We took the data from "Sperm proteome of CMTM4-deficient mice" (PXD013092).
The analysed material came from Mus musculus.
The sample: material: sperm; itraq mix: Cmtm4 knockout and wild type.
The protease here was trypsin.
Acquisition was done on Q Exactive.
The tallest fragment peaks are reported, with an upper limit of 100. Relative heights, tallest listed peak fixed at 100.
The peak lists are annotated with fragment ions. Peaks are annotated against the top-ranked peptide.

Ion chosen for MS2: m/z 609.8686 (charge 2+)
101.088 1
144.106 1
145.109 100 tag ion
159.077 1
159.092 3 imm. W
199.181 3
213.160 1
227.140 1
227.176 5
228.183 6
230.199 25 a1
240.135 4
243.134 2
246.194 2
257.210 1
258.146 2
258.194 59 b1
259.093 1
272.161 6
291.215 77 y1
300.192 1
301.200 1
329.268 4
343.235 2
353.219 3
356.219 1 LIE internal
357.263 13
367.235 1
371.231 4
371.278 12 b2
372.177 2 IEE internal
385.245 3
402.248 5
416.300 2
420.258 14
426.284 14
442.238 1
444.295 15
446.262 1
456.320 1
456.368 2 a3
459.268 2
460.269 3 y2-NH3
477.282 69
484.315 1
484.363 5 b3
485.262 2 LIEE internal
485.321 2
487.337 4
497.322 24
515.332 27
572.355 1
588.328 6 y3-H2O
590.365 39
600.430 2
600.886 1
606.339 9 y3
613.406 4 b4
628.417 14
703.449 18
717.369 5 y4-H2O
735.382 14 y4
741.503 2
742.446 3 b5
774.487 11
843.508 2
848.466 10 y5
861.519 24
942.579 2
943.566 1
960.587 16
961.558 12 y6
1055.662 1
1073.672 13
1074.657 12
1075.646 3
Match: [iTRAQ4plex]-ILIEEWK[iTRAQ4plex]
How sure: 99%
Calculated monoisotopic mass: 1217.7263 Da
Intensity explained: 46%
Bonds covered: 6 of 6
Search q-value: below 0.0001
Order not shown by the fragments: none